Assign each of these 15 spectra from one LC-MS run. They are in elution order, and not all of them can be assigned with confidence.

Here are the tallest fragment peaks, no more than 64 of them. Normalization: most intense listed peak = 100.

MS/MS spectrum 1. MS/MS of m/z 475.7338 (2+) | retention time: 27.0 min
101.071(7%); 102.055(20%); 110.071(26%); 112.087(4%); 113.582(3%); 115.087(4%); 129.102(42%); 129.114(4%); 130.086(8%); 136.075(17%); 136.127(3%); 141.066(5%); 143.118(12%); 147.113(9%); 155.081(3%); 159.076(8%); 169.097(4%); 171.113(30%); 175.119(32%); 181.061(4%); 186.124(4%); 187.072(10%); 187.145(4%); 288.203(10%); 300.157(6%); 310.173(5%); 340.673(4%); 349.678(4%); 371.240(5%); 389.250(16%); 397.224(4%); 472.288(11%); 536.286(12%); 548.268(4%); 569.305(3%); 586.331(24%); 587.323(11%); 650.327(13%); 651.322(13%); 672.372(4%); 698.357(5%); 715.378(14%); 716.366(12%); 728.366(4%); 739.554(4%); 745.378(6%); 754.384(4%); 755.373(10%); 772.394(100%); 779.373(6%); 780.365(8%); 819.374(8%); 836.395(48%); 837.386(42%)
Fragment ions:
* 175.119 = y1
* 288.203 = y2
* 389.250 = y3
* 536.286 = y4
* 651.322 = y5
* 780.365 = y6
* 837.386 = y7
* 171.113 = b2
* 300.157 = b3
* 371.240 = y3-18
* 472.288 = y4-64
* 819.374 = y7-18
* 143.118 = a2
* 102.055 = E immonium
* 112.087 = R-17 immonium
* 129.114 = R immonium
Best candidate: IGEN[Deamidated]M[Oxidation]TIR (confidence 0.98)
Mass error: -0.9 ppm | Organism: Cupriavidus metallidurans

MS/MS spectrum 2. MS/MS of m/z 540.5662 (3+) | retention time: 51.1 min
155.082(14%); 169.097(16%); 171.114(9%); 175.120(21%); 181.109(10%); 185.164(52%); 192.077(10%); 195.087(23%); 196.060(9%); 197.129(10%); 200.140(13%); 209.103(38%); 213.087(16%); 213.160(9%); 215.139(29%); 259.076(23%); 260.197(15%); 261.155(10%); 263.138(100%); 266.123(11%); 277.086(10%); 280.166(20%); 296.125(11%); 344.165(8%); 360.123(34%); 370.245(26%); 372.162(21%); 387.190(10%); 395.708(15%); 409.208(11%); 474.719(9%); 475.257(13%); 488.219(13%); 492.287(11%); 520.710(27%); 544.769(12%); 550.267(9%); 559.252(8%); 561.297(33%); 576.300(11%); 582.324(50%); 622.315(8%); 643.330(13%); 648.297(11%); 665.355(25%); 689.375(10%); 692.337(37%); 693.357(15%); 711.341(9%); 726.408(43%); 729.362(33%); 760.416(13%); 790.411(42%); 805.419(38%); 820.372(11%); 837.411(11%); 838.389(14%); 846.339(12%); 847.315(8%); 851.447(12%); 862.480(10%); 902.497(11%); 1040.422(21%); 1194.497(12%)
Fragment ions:
* 263.138 = y2
* 195.087 = b2
* 266.123 = b3
* 1040.422 = b10
* 520.710 = b10^2+
* 1194.497 = b12
Best candidate: GHASTHGYNDPGYPF (confidence 0.75)

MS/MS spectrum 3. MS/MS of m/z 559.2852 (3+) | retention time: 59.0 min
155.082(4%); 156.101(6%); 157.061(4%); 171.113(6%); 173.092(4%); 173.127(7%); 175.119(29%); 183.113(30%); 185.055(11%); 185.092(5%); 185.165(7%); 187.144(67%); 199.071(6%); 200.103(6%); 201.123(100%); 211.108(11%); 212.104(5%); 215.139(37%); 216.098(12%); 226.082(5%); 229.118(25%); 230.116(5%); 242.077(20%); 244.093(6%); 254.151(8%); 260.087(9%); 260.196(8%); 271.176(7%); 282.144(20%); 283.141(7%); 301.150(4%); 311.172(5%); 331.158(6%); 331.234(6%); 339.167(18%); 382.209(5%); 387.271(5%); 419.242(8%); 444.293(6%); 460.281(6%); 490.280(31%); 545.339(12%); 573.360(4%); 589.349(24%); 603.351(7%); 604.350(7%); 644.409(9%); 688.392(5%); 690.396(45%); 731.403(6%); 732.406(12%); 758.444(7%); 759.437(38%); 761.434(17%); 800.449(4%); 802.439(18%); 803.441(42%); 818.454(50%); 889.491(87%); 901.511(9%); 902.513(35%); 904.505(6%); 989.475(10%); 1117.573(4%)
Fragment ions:
* 260.196 = y2
* 331.234 = y3
* 460.281 = y4
* 573.360 = y5
* 688.392 = y6
* 989.475 = y9
* 1117.573 = y10
* 244.093 = b2
* 226.082 = b2-18
* 216.098 = a2
Best candidate: NETTLKDAN[Deamidated]DIEALK (confidence 0.55)

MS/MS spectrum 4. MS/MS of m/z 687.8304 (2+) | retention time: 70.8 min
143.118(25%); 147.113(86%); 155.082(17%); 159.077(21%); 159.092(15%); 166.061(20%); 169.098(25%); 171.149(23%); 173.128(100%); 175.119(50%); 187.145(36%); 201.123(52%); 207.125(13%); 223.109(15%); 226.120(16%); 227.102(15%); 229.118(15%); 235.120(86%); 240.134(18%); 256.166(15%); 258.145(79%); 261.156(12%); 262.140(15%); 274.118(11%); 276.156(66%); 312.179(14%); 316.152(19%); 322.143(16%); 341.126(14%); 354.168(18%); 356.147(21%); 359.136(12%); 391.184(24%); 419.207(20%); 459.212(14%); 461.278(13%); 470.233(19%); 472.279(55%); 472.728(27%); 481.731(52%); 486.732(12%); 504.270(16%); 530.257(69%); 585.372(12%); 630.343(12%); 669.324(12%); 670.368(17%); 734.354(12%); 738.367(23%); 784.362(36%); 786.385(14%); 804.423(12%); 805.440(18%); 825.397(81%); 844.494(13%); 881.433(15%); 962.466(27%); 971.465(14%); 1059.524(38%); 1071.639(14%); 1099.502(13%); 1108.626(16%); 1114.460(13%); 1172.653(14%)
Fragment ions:
* 147.113 = y1
* 276.156 = y2
* 391.184 = y3
* 504.270 = y4
* 738.367 = y6
* 825.397 = y7
* 962.466 = y8
* 481.731 = y8^2+
* 1059.524 = y9
* 530.257 = y9^2+
* 201.123 = b2
* 316.152 = b3
* 1099.502 = b10
* 258.145 = y2-18
* 472.728 = y8-18^2+
* 173.128 = a2
* 159.077 = int SA
* 207.125 = int PH-28
* 229.118 = int LD
* 235.120 = int PH
Best candidate: SLDPHSAYLDEK (confidence 0.99)
Mass error: -0.0 ppm | Organism: Cupriavidus metallidurans

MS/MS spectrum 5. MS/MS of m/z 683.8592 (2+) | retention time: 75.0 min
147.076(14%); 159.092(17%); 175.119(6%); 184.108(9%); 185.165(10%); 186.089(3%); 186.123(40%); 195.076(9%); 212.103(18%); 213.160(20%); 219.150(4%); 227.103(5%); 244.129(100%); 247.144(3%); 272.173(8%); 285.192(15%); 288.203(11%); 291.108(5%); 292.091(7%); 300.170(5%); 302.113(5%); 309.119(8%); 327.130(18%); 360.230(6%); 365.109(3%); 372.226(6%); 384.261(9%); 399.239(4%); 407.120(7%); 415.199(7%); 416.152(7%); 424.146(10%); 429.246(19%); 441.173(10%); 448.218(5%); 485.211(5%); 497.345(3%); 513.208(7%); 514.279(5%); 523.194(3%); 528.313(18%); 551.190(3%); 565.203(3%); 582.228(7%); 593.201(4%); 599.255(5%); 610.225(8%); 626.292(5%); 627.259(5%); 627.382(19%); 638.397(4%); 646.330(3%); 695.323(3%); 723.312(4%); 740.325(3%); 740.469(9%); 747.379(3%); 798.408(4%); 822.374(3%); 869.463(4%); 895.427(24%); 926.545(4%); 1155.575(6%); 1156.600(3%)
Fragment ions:
* 147.076 = y1
* 244.129 = y2
* 372.226 = y3
* 429.246 = y4
* 528.313 = y5
* 627.382 = y6
* 740.469 = y7
* 926.545 = y8
* 212.103 = b2
* 441.173 = b4
* 227.103 = y2-17
* 195.076 = b2-17
* 309.119 = b3-17
* 424.146 = b4-17
* 610.225 = b5-17
* 723.312 = b6-17
* 822.374 = b7-17
* 184.108 = a2
* 185.165 = int IV-28
* 186.123 = int GK
* 213.160 = int IV
* 285.192 = int VGK
* 300.170 = int WI
* 302.113 = int DW
* 327.130 = int PND
* 384.261 = int VVGK
* 399.239 = int WIV
* 415.199 = int DWI
* 513.208 = int PNDW
* 626.292 = int PNDWI
* 159.092 = W immonium
Best candidate: NPNDWIVVGKPQ (confidence 0.98)
Mass error: -0.2 ppm | Organism: Cupriavidus metallidurans

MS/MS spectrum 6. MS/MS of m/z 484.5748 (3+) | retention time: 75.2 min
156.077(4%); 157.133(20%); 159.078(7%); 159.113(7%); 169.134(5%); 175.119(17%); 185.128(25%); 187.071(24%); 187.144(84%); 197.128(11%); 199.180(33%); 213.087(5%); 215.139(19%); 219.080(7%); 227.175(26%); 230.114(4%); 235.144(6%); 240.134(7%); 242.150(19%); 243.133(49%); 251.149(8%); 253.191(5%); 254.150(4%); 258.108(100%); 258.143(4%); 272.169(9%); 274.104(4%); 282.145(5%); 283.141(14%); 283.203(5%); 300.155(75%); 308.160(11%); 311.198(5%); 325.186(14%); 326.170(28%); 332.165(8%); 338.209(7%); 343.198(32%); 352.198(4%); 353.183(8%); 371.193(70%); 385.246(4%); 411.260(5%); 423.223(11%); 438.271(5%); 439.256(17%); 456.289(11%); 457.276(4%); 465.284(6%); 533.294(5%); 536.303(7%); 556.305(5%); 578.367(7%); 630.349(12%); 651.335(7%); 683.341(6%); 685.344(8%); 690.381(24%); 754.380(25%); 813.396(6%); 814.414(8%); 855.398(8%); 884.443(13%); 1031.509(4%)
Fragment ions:
* 175.119 = y1
* 556.305 = y4
* 685.344 = y5
* 813.396 = y6
* 884.443 = y7
* 1031.509 = y8
* 159.078 = b2
* 258.143 = b3
* 240.134 = b3-18
Best candidate: GTVYFAQEMLHR (confidence 0.90)
Mass error: -0.1 ppm | Organism: Cupriavidus metallidurans

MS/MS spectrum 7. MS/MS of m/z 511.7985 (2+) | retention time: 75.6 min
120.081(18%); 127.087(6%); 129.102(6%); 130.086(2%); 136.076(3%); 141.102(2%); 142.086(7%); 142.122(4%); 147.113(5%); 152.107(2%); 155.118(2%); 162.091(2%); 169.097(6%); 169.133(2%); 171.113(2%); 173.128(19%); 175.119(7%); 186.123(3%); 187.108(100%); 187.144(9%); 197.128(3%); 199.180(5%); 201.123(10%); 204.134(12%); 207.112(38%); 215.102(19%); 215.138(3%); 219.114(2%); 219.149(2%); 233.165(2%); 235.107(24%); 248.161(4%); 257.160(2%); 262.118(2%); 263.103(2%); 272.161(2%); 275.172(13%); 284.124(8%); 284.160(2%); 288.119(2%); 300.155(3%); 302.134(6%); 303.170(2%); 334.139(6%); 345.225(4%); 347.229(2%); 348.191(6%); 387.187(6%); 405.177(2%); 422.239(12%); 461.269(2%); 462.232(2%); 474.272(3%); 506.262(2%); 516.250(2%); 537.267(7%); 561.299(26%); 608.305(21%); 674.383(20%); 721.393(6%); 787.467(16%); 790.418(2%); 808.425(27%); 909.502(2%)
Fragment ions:
* 147.113 = y1
* 248.161 = y2
* 347.229 = y3
* 461.269 = y4
* 909.502 = y8
* 215.138 = b2
* 129.102 = y1-18
* 130.086 = y1-17
* 197.128 = b2-18
* 284.160 = b3-18
* 187.144 = a2
* 120.081 = F immonium
Best candidate: LTSLFNVTK (confidence 0.90)
Mass error: +1.6 ppm | Organism: Cupriavidus metallidurans

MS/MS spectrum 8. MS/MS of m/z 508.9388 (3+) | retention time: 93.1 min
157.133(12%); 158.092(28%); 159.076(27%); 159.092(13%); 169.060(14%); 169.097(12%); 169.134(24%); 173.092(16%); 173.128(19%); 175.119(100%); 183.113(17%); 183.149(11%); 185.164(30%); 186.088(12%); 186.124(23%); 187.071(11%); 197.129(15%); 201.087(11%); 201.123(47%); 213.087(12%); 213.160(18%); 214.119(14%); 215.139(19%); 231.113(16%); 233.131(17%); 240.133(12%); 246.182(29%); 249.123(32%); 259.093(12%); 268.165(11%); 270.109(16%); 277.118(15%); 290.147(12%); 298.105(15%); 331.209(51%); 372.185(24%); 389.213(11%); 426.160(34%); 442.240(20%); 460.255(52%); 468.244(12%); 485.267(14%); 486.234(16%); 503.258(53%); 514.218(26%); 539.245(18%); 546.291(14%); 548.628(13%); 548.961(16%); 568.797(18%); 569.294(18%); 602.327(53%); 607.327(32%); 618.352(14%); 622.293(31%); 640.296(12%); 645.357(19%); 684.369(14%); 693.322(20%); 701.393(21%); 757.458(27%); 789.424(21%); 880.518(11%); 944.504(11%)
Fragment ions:
* 175.119 = y1
* 290.147 = y2
* 389.213 = y3
* 503.258 = y4
* 602.327 = y5
* 701.393 = y6
* 187.071 = b2
* 640.296 = b6
* 158.092 = y1-17
* 372.185 = y3-17
* 486.234 = y4-17
* 684.369 = y6-17
* 169.060 = b2-18
* 298.105 = b3-18
* 426.160 = b4-18
* 539.245 = b5-18
* 693.322 = b7-18
* 159.076 = a2
* 268.165 = int IT[Dehydrated]A
Best candidate: EGEQIT[Dehydrated]ALVVNVDR (confidence 0.80) / EGE[Dehydrated]QITALVVNVDR (confidence 0.05)
Organism: Cupriavidus metallidurans

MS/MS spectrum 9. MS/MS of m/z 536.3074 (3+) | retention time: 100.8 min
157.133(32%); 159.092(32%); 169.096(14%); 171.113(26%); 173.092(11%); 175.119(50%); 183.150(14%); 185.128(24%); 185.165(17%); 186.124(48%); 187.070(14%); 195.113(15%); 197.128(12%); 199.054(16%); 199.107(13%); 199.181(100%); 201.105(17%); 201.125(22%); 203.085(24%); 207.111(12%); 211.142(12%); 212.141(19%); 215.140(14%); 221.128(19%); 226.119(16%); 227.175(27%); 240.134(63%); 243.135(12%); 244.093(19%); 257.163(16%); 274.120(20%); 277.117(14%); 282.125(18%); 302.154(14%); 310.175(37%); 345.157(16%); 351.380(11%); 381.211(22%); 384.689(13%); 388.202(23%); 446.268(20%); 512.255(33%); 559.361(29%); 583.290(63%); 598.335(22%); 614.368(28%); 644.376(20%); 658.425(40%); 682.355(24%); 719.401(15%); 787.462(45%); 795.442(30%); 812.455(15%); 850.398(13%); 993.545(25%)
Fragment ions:
* 310.175 = y2
* 381.211 = y3
* 512.255 = y4
* 583.290 = y5
* 682.355 = y6
* 795.442 = y7
* 993.545 = y9
* 227.175 = b2
* 614.368 = b5
* 812.455 = b7
* 199.181 = a2
* 274.120 = int AMA
* 302.154 = int VAM
* 388.202 = int AK[Carbamidomethyl]M
Best candidate: LIAK[Carbamidomethyl]MPTLVAMAYK (confidence 0.60) / [Carbamidomethyl]-LIAKMPTLVAMAYK (confidence 0.05)

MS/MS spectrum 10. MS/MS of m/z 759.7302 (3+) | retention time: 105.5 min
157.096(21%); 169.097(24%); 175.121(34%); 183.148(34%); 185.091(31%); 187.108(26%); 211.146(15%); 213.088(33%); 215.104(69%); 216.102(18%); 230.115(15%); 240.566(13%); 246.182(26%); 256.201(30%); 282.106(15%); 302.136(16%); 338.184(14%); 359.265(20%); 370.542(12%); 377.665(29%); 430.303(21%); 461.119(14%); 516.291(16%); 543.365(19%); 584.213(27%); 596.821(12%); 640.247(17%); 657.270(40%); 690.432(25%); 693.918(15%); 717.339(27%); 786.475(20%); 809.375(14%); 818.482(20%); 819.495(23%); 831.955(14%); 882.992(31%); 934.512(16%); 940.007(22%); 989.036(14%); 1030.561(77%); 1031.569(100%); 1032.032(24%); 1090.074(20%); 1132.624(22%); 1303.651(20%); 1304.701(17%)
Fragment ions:
* 246.182 = y2
* 359.265 = y3
* 430.303 = y4
* 786.475 = y8
* 693.918 = y13^2+
* 831.955 = y15^2+
* 940.007 = y17^2+
* 1032.032 = y19^2+
* 215.104 = b2
* 302.136 = b3
* 187.108 = a2
Best candidate: VDSPDTFERPIYAGN[Deamidated]AIAIVK (confidence 0.85)
Mass error: -0.0 ppm | Organism: Cupriavidus metallidurans

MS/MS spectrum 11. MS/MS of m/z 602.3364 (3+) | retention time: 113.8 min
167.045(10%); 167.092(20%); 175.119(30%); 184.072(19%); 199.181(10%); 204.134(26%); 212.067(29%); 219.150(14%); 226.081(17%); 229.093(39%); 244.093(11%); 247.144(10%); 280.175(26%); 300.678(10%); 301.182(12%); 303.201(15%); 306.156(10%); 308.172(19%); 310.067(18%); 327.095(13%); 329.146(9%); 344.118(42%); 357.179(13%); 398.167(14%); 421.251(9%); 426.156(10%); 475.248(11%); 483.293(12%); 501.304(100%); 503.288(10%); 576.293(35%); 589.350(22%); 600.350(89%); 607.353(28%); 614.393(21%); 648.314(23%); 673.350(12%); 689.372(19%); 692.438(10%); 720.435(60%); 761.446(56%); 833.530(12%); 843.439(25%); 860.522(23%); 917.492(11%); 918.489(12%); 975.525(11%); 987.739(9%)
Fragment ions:
* 175.119 = y1
* 503.288 = y5
* 600.350 = y6
* 300.678 = y6^2+
* 843.439 = y8
* 308.172 = b2
* 421.251 = b3
* 607.353 = b5
* 720.435 = b6
* 833.530 = b7
* 589.350 = b5-18
* 167.092 = a1
* 280.175 = a2
* 357.179 = int LEN
* 398.167 = int NEPG
Best candidate: [Carbamidomethyl]-HIISVLLENEPGALSR (confidence 0.55) / H[Carbamidomethyl]IISVLLENEPGALSR (confidence 0.20)

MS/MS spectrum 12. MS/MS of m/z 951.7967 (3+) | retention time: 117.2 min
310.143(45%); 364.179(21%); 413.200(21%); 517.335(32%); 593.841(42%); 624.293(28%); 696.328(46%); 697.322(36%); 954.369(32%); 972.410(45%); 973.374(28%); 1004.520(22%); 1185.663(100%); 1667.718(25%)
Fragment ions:
* 517.335 = y5
* 1185.663 = y11
* 624.293 = b5
* 972.410 = b8
* 1667.718 = b15
* 310.143 = int PPD
Best candidate: QTWHASTC[Carbamidomethyl]PPDLSADPGTNWLGLTVK via the M+1 peak (confidence 0.60)

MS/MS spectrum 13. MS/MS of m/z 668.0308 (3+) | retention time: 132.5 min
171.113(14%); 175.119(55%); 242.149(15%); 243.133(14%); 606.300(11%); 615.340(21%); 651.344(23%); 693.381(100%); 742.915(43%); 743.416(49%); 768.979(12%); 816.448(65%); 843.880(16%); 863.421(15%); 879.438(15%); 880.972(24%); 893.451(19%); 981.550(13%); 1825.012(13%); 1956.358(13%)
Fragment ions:
* 175.119 = y1
* 651.344 = y5
* 863.421 = y7
* 615.340 = y10^2+
* 693.381 = y12^2+
* 742.915 = y13^2+
* 816.448 = y14^2+
* 880.972 = y15^2+
* 242.149 = b3
* 171.113 = int GL
* 243.133 = int LE
* 743.416 = y13^2+ iso1
Best candidate: AGLEFVGVPLRPDFTLDR (confidence 0.90)
Mass error: +1.1 ppm | Organism: Cupriavidus metallidurans

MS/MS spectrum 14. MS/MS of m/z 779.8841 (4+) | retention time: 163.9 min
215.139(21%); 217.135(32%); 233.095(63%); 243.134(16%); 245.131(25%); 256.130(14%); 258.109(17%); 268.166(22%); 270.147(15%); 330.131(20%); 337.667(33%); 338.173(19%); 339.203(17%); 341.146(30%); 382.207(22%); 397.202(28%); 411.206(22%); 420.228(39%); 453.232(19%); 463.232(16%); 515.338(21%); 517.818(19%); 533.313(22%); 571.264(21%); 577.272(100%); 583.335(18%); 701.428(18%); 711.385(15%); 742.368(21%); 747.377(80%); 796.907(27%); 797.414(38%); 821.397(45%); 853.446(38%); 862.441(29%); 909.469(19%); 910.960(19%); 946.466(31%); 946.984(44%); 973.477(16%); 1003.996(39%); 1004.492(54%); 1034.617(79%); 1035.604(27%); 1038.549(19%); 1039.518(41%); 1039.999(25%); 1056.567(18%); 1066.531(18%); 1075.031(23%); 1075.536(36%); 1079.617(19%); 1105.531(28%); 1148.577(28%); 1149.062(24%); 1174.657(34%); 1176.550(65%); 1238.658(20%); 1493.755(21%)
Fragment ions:
* 515.338 = y4
* 1493.755 = y12
* 747.377 = y12^2+
* 796.907 = y13^2+
* 853.446 = y14^2+
* 910.960 = y15^2+
* 946.466 = y16^2+
* 1003.996 = y17^2+
* 1075.031 = y19^2+
* 1148.577 = y20^2+
* 463.232 = b4
* 577.272 = b5
* 337.667 = b6^2+
* 821.397 = b7
* 411.206 = b7^2+
* 1039.518 = b9
* 1066.531 = y19-17^2+
* 973.477 = b18-17^2+
* 258.109 = int AAN[Deamidated]
* 341.146 = int PEN
* 797.414 = y13^2+ iso1
* 1004.492 = y17^2+ iso1
* 1075.536 = y19^2+ iso1
Best candidate: HVPENPFFAAN[Deamidated]ADIVPELETYMDALRR (confidence 0.95)
Mass error: -0.0 ppm | Organism: Cupriavidus metallidurans

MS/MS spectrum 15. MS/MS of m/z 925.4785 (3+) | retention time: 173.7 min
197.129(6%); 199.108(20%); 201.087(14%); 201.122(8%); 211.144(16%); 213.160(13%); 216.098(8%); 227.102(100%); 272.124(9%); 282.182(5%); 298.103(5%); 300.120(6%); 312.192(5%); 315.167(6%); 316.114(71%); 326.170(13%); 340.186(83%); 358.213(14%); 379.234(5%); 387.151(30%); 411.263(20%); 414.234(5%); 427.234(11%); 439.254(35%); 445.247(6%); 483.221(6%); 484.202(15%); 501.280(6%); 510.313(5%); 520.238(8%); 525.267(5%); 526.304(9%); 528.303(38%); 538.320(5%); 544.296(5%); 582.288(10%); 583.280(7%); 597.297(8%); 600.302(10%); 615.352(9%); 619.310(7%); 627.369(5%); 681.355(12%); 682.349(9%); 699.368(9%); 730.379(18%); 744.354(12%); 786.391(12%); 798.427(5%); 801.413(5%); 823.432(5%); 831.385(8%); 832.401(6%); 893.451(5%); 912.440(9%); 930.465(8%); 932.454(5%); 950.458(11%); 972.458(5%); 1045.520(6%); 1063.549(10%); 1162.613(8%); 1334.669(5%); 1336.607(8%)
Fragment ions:
* 528.303 = y5
* 627.369 = y6
* 316.114 = b3
* 387.151 = b4
* 484.202 = b5
* 597.297 = b6
* 744.354 = b7
* 831.385 = b8
* 930.465 = b9
* 1336.607 = b13
* 298.103 = b3-18
* 912.440 = b9-18
* 272.124 = int AEA
* 282.182 = int API
* 315.167 = int NTV
* 326.170 = int VPE
* 340.186 = int PEL
* 358.213 = int PIF
* 414.234 = int NTVV
* 439.254 = int VPEL
* 445.247 = int PIFS
* 615.352 = int PIFSVA
Best candidate: DAEAPIFSVADYGLVGDLNTVVPELVA (confidence 0.90)
Mass error: +2.7 ppm | Organism: Cupriavidus metallidurans

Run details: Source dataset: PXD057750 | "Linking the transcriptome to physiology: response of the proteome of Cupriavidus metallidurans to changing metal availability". The sample was sourced from Cupriavidus metallidurans CH34. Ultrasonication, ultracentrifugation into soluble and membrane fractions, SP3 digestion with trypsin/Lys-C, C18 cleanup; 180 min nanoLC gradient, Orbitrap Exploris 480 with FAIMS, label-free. Experimental condition: medium: Tris-buffered mineral salt medium with sodium gluconate. Cleaved with trypsin. The spectra come from Orbitrap Exploris 480, and fragmentation was by HCD.